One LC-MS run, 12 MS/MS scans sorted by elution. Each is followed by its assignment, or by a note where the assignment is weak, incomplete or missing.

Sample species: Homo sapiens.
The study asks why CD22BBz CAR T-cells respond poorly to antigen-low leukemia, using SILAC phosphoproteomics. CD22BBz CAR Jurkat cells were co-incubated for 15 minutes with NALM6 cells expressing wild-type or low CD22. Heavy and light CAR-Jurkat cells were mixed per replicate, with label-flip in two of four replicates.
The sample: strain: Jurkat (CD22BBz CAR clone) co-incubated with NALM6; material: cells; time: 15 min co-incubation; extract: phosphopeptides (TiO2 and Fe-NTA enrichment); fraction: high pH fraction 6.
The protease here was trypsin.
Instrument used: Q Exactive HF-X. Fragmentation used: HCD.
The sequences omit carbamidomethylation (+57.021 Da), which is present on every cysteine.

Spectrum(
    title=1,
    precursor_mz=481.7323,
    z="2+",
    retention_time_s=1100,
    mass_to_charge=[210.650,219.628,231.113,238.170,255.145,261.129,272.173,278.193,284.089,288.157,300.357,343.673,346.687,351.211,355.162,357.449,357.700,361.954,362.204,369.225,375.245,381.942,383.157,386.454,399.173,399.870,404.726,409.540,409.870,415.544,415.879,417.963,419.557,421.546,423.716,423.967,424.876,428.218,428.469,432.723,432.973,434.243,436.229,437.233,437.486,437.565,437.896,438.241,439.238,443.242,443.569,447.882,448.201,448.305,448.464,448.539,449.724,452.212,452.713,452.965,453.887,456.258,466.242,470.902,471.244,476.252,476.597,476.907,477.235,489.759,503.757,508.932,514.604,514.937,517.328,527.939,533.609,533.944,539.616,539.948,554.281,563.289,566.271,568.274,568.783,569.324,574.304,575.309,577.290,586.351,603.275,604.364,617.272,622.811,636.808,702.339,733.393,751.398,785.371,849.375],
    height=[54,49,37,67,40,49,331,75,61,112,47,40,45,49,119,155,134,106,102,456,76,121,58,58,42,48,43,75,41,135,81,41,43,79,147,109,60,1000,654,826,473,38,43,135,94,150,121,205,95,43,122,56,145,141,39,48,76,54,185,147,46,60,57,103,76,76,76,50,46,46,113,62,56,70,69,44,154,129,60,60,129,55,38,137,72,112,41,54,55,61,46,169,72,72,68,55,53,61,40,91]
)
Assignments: y2 = 238.170; b2 = 261.129; y4 = 448.305; y5-H3PO4 = 517.328; y6-H3PO4 = 604.364; y6 = 702.339; y7-H3PO4 = 751.398; y7-CH4SO = 785.371; y7 = 849.375
Candidate: IM(+15.99)SS(+79.97)PLSK(+4.03), probability 0.40; alternatively IM(+15.99)S(+79.97)SPLSK(+4.03), probability 0.05
The peaks do not settle the modification site.

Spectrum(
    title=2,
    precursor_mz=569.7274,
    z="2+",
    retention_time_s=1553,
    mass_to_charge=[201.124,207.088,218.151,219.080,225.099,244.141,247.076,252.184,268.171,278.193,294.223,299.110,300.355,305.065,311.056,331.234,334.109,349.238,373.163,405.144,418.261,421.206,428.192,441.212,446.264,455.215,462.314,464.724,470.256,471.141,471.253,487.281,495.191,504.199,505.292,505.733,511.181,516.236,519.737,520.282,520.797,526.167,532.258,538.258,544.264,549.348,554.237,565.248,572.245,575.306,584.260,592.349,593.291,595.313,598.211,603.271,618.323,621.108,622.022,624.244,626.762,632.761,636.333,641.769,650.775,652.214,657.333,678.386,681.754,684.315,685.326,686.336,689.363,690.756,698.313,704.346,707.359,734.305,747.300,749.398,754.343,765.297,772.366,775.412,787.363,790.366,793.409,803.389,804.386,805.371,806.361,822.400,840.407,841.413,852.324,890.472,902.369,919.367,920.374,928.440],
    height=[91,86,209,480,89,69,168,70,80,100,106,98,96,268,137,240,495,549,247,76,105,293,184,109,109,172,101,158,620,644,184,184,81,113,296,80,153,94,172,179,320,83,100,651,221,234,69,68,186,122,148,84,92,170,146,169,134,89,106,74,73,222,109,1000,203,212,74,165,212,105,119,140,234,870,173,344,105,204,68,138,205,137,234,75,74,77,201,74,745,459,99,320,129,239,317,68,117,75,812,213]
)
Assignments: b2 = 219.080; y2 = 252.184; y3-H2O = 331.234; b3 = 334.109; y3 = 349.238; b4 = 405.144; y4-H3PO4 = 418.261; y5-H3PO4 = 505.292; y4 = 516.236; y5 = 603.271; y6-H3PO4 = 636.333; y6 = 734.305; y8-H3PO4 = 822.400; y8-H2O = 902.369; y8 = 920.374
Candidate: SMDAMSS(+79.97)PTK(+4.03), probability 0.95

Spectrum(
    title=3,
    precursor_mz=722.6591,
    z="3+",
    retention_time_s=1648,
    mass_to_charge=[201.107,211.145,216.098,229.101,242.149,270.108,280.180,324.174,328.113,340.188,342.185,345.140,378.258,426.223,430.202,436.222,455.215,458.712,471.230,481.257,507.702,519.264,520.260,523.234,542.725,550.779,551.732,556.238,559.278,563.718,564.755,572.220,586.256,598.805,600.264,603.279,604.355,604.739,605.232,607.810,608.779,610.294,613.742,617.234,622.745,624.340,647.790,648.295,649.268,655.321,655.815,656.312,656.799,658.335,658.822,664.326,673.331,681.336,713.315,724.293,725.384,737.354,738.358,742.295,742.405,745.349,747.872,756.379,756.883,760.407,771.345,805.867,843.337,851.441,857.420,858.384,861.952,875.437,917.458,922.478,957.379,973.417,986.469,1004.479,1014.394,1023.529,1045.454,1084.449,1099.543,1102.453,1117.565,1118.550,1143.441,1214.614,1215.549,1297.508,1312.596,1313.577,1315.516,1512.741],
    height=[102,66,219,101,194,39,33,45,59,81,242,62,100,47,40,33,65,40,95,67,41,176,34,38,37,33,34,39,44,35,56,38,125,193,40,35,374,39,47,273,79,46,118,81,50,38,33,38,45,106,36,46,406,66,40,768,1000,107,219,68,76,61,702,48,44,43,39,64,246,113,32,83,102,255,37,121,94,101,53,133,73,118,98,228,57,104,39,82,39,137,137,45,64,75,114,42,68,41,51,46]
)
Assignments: AIG internal = 242.149; y2 = 280.180; y8^2+ = 426.223; b8-H3PO4^2+ = 430.202; b4 = 436.222; b9-H3PO4^2+ = 458.712; y4 = 481.257; b9^2+ = 507.702; b5-H3PO4 = 519.264; b10-H3PO4^2+ = 523.234; b10-NH3^2+ = 563.718; b10^2+ = 572.220; y5 = 610.294; b11-H2O^2+ = 613.742; b5 = 617.234; b11^2+ = 622.745; b12-H2O^2+ = 649.268; y6 = 681.336; y7 = 738.358; b7-H3PO4 = 745.349; b7 = 843.337; y8 = 851.441; y9 = 922.478; b8 = 957.379; b9 = 1014.394; y10 = 1023.529; b10-H3PO4 = 1045.454; b10 = 1143.441; b12-H2O = 1297.508; b12 = 1315.516
Candidate: TGR(+6.02)DT(+79.97)PENGETAIGAENSEK(+4.03), probability 0.98

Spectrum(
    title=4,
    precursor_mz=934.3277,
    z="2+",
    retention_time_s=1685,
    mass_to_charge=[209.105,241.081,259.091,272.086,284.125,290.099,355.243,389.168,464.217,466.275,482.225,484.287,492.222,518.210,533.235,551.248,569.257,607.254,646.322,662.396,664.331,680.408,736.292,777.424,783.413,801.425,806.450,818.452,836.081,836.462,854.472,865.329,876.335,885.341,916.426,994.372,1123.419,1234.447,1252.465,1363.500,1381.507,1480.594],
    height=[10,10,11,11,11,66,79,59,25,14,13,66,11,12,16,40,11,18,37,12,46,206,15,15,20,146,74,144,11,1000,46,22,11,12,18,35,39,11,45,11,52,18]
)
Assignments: y3-H3PO4 = 290.099; y4-H3PO4 = 389.168; b4 = 492.222; y5-H3PO4 = 518.210; b5 = 607.254; b6 = 736.292; b7 = 865.329; precursor-H3PO4^2+ = 885.341; b8 = 994.372; b9 = 1123.419; b10-H2O = 1234.447; b10 = 1252.465; b11-H2O = 1363.500; b11 = 1381.507
Candidate: K(+4.03)DDEDEEEEEEVS(+79.97)DS, probability 0.95; alternatively K(+4.03)DDEDEEEEEEVSDS(+79.97), probability 0.05
The peaks do not settle the modification site.

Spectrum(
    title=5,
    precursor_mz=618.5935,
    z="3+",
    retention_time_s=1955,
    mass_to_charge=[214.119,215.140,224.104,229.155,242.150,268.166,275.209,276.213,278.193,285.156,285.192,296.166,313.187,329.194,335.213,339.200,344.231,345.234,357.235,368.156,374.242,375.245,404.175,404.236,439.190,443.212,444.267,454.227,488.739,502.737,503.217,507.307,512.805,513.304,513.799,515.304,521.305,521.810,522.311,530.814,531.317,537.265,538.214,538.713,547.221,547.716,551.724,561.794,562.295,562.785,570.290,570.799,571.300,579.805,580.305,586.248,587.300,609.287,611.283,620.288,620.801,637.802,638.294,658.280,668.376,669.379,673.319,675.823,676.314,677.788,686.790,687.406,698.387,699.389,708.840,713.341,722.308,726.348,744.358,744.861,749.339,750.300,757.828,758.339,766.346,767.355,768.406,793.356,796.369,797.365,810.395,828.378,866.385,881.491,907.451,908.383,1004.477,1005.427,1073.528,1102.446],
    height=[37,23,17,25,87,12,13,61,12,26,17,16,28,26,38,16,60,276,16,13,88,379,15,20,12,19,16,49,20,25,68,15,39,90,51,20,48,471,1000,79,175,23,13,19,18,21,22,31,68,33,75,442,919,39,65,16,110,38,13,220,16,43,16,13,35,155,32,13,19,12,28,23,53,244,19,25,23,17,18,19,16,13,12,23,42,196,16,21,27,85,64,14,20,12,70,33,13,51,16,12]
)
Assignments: b3 = 242.150; a4 = 285.192; y2 = 296.166; b4 = 313.187; y9-H3PO4^2+ = 454.227; y9^2+ = 503.217; y16^3+ = 538.214; y11-H3PO4^2+ = 586.248; y5 = 587.300; y13-H3PO4^2+ = 658.280; y14-H3PO4^2+ = 686.790; y7-H3PO4 = 713.341; y15-H3PO4^2+ = 722.308; y16-H3PO4^2+ = 757.828; y17-H3PO4^2+ = 793.356; y8-H3PO4 = 810.395; y9-H3PO4 = 907.451; y8 = 908.383; y9 = 1005.427
Candidate: VAAAAGSGPS(+79.97)PPGS(+79.97)PGHDR(+6.02), probability 0.65; alternatively VAAAAGS(+79.97)GPSPPGS(+79.97)PGHDR(+6.02), probability 0.25
The peaks do not settle the modification site.

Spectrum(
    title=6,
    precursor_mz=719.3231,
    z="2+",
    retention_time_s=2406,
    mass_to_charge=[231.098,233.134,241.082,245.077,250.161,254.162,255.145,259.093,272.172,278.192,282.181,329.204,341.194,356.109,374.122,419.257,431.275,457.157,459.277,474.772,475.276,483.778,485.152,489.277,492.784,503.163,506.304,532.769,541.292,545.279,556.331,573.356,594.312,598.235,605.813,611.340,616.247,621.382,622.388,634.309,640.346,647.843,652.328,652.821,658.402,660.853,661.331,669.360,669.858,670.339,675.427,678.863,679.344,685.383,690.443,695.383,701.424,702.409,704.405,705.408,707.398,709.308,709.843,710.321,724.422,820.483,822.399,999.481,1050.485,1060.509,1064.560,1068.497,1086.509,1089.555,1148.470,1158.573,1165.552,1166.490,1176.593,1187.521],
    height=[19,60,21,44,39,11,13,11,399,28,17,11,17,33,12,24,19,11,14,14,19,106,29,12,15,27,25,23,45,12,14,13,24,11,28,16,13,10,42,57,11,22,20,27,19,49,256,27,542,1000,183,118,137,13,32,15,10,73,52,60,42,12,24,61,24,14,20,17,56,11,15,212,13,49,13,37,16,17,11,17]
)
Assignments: a2 = 231.098; b2-H2O = 241.082; ED internal = 245.077; y2-H2O = 254.162; y2-NH3 = 255.145; b2 = 259.093; y2 = 272.172; y3-H3PO4 = 341.194; b3-H2O = 356.109; b3 = 374.122; y7-H3PO4^2+ = 419.257; y8-H3PO4^2+ = 483.778; b4-H2O = 485.152; b4 = 503.163; y8^2+ = 532.769; y9-H3PO4^2+ = 541.292; b5-H2O = 598.235; y10-H3PO4^2+ = 605.813; y5-H3PO4 = 611.340; b5 = 616.247; precursor-H3PO4^2+ = 670.339; y5 = 709.308; precursor-H2O^2+ = 710.321; y6-H3PO4 = 724.422; y6 = 822.399; b8 = 999.481; b9-H3PO4 = 1068.497; b9-H2O = 1148.470; b10-H3PO4 = 1165.552; b9 = 1166.490
Candidate: EEDEILNRS(+79.97)PR, probability 0.99

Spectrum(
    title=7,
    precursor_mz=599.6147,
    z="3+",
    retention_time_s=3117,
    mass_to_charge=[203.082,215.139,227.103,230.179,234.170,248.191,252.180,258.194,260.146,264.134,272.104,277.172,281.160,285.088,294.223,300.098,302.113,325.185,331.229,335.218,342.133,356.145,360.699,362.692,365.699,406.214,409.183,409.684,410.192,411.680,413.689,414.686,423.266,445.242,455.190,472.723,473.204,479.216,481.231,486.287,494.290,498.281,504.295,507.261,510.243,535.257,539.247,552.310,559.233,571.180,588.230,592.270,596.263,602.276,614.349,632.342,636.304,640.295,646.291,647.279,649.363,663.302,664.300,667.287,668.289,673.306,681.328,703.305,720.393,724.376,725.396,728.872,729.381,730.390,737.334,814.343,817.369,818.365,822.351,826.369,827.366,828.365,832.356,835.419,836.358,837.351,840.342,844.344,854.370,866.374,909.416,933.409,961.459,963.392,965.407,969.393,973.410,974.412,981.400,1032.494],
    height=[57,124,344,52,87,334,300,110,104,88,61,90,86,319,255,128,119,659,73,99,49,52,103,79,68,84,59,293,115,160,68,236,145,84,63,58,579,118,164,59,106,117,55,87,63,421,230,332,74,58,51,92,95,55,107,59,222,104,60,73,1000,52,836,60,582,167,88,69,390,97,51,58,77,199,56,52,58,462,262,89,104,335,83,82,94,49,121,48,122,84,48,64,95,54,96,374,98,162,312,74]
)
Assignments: a2 = 215.139; y2 = 294.223; y5^2+ = 325.185; PEE internal = 356.145; y6^2+ = 360.699; y3 = 423.266; b7-NH3^2+ = 473.204; b4-H2O = 486.287; b4 = 504.295; y4 = 552.310; b5-H2O = 614.349; y5-NH3 = 632.342; y10^2+ = 647.279; y5 = 649.363; y6 = 720.393; y12-H3PO4^2+ = 728.872; y7 = 835.419
Candidate: ELK(+4.03)EQYS(+79.97)DAPEEIR(+6.02), probability 0.70; alternatively ELK(+4.03)EQY(+79.97)SDAPEEIR(+6.02), probability 0.20
The peaks do not settle the modification site.

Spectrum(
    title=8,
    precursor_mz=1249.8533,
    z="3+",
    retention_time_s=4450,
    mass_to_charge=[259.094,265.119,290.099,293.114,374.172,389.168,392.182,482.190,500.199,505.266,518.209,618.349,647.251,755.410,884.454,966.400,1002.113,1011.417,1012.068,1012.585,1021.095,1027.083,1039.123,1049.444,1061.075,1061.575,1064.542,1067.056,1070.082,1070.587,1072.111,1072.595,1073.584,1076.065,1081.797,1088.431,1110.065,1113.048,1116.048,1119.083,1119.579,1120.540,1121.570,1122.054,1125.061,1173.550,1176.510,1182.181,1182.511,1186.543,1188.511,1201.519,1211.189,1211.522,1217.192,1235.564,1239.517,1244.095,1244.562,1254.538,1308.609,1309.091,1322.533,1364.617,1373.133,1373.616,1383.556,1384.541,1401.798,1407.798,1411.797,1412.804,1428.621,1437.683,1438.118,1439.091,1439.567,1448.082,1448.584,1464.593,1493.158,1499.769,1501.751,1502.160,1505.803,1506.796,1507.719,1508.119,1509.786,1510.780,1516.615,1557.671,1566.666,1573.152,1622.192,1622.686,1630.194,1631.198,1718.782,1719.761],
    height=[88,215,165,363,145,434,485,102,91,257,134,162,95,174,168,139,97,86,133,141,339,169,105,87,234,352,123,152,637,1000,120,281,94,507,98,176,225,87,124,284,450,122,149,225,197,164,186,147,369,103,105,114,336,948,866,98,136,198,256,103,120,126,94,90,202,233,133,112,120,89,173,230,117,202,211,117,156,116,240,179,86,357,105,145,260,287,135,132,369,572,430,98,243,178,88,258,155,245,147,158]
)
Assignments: a2 = 265.119; y3-H3PO4 = 290.099; b2 = 293.114; b3-H2O = 374.172; y4-H3PO4 = 389.168; b3 = 392.182; b4 = 505.266; y5-H3PO4 = 518.209; b5 = 618.349; y6-H3PO4 = 647.251; b6 = 755.410; b7 = 884.454; y16-H3PO4^2+ = 966.400; b18^2+ = 1064.542; b19-H2O^2+ = 1113.048; b19^2+ = 1122.054; b10 = 1173.550; b20^2+ = 1186.543; y20-H3PO4^2+ = 1188.511; precursor-H3PO4^3+ = 1217.192; b21-NH3^2+ = 1235.564; b21^2+ = 1244.095; b22^2+ = 1308.609; b23-NH3^2+ = 1364.617; b23^2+ = 1373.133; y24-H3PO4^2+ = 1383.556; b24-H2O^2+ = 1428.621; y25-H3PO4^2+ = 1448.082; y25-H3PO4^2+ iso1 = 1448.584; b25-H2O^2+ = 1493.158; b25^2+ = 1502.160; y26-H3PO4^2+ = 1516.615; b26-H2O^2+ = 1557.671; b26^2+ = 1566.666; y27-H3PO4^2+ = 1573.152; b27-H2O^2+ = 1622.192; b27-NH3^2+ = 1622.686; b27^2+ = 1631.198; b15 = 1718.782
Candidate: EYVLLHESSDTSEIDR(+6.02)K(+4.03)DDEDEEEEEEVS(+79.97)DS, probability 0.90; alternatively EYVLLHESSDTSEIDR(+6.02)K(+4.03)DDEDEEEEEEVSDS(+79.97), probability 0.05
The peaks do not settle the modification site.

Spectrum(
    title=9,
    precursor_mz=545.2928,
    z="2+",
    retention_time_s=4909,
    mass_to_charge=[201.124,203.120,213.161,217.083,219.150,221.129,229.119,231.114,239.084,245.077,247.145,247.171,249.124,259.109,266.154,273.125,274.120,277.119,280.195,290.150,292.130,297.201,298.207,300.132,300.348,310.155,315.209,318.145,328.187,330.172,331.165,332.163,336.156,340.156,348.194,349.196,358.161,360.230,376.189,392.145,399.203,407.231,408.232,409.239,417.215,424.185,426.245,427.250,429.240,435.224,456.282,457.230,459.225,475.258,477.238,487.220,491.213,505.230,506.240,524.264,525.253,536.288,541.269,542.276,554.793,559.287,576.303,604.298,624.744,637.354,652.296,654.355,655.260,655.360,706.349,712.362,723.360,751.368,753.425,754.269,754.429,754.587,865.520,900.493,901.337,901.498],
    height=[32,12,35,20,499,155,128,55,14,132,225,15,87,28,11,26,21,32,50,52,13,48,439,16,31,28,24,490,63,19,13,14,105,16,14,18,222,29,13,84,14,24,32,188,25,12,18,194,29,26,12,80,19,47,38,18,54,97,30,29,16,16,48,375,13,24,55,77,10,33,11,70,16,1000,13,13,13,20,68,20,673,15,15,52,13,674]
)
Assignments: LD-CO internal = 201.124; VL internal = 213.161; DE-CO internal = 217.083; FV-CO internal = 219.150; TF-CO internal = 221.129; LD internal = 229.119; TF-H2O internal = 231.114; DE internal = 245.077; FV internal = 247.145; TF internal = 249.124; EF-H2O internal = 259.109; EF internal = 277.119; y2-H2O = 280.195; y2 = 298.207; b3-H2O = 318.145; y5^2+ = 328.187; b3 = 336.156; TFV internal = 348.194; LDE internal = 358.161; FVL internal = 360.230; DEF internal = 392.145; a4 = 407.231; y3-H2O = 409.239; b4-H2O = 417.215; y3 = 427.250; b4 = 435.224; VLDE internal = 457.230; FVLD internal = 475.258; LDEF internal = 505.230; y4-H2O = 524.264; y4-NH3 = 525.253; precursor-H2O^2+ = 536.288; y4 = 542.276; y5-H2O = 637.354; y5 = 655.360; y6 = 754.429; y7 = 901.498
Candidate: STFVLDEFK(+4.03), probability 0.99

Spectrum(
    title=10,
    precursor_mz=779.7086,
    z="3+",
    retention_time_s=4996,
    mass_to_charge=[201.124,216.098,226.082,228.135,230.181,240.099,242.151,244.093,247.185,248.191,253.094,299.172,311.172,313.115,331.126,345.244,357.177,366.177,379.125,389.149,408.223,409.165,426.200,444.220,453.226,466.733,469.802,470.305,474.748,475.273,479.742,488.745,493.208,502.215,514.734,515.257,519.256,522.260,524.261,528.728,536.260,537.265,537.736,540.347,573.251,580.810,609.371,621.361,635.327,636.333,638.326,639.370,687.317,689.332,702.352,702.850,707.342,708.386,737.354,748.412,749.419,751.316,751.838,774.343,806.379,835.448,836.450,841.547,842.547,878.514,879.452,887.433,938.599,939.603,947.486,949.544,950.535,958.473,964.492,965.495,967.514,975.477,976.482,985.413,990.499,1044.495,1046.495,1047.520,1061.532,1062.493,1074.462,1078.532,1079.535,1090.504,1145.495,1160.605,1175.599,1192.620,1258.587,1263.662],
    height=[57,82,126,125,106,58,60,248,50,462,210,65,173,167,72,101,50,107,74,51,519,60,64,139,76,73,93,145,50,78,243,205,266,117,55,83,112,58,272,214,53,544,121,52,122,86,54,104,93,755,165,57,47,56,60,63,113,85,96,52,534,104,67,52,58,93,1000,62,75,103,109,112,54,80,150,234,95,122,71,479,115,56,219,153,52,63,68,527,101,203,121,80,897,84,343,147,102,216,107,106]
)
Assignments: SL internal = 201.124; NE-CO internal = 216.098; NE-H2O internal = 226.082; LN internal = 228.135; y2-H2O = 230.181; b3 = 242.151; NE internal = 244.093; y2 = 248.191; ALN internal = 299.172; b4-H3PO4 = 311.172; NES-H2O internal = 313.115; NES internal = 331.126; LNE internal = 357.177; VEC internal = 389.149; y3 = 408.223; b9-H3PO4^2+ = 453.226; b10-H3PO4^2+ = 488.745; b9-H2O^2+ = 493.208; b9^2+ = 502.215; y4-H2O = 519.256; b11-H3PO4^2+ = 524.261; b10-H2O^2+ = 528.728; y4 = 537.265; b10^2+ = 537.736; b6-H3PO4 = 540.347; b11^2+ = 573.251; b12-H3PO4^2+ = 580.810; y5 = 636.333; b6 = 638.326; b14-H3PO4^2+ = 702.352; b14-H3PO4^2+ iso1 = 702.850; b7-H3PO4 = 707.342; y6 = 749.419; y7 = 836.450; y8-H2O = 947.486; y8 = 965.495; b10-H3PO4 = 976.482; b9-H2O = 985.413; b11-H3PO4 = 1047.520; y9-H2O = 1061.532; b10 = 1074.462; y9 = 1079.535; b11 = 1145.495; b12-H3PO4 = 1160.605; y10-NH3 = 1175.599; y10 = 1192.620; b12 = 1258.587; y11 = 1263.662
Candidate: VAAS(+79.97)PK(+4.03)S(+79.97)PTAALNESLVECPK(+4.03), probability 0.99

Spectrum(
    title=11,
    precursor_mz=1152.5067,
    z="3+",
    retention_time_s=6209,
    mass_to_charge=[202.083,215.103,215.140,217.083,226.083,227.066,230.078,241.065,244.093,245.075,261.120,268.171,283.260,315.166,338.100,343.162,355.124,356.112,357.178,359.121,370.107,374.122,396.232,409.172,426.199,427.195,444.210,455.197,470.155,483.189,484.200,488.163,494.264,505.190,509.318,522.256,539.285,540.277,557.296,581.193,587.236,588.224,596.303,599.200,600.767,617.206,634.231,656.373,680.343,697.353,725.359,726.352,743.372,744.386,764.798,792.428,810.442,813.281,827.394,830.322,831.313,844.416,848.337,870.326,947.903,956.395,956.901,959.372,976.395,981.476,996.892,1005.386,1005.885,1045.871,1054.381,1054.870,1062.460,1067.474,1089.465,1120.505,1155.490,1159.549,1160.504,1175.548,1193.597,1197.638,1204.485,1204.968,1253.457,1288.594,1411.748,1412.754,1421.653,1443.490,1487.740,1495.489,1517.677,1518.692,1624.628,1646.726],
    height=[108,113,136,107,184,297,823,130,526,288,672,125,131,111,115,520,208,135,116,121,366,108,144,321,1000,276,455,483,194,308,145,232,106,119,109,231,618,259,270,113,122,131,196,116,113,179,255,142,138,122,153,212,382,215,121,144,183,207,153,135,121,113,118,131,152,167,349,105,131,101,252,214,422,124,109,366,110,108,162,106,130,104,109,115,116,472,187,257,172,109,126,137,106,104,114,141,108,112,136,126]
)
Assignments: a2 = 202.083; DV internal = 215.103; LT internal = 215.140; ED-CO internal = 217.083; ED-H2O internal = 227.066; b2 = 230.078; y2-NH3 = 244.093; ED internal = 245.075; y2 = 261.120; a3 = 315.166; b3 = 343.162; EDE-H2O internal = 356.112; LQD internal = 357.178; DEN internal = 359.121; EDE internal = 374.122; b4-H2O = 426.199; b4 = 444.210; y4-NH3 = 488.163; y4 = 505.190; b5-H2O = 539.285; b5 = 557.296; y5-NH3 = 617.206; y5 = 634.231; b6-H2O = 725.359; b6-NH3 = 726.352; b6 = 743.372; b7-NH3 = 827.394; y7-H2O = 830.322; y7-NH3 = 831.313; b7 = 844.416; y7 = 848.337; y8-NH3 = 959.372; y8 = 976.395; y19-NH3^2+ = 1067.474; y9 = 1089.465; y10 = 1160.504; y12 = 1421.653; y13-H2O = 1517.677; y13-NH3 = 1518.692; y14-NH3 = 1646.726
Candidate: DNLTLWTSDMQGDGEEQNK(+4.03)EALQDVEDENQ, probability 0.90

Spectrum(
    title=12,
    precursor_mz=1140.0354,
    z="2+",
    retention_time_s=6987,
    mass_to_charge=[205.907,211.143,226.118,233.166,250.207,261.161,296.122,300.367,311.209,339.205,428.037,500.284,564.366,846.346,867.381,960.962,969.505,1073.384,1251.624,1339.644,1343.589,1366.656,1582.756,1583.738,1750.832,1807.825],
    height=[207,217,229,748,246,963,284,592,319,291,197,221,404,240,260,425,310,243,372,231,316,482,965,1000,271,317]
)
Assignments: a2 = 233.166; y2 = 250.207; b2 = 261.161; b5-H3PO4 = 500.284; y5 = 564.366; y18-H3PO4^2+ = 960.962; y11 = 1251.624; y12 = 1366.656; y14 = 1582.756; y16-H3PO4 = 1750.832; y17-H3PO4 = 1807.825
Candidate: FIIGS(+79.97)VSEDNSEDEISNLVK(+4.03), probability 0.85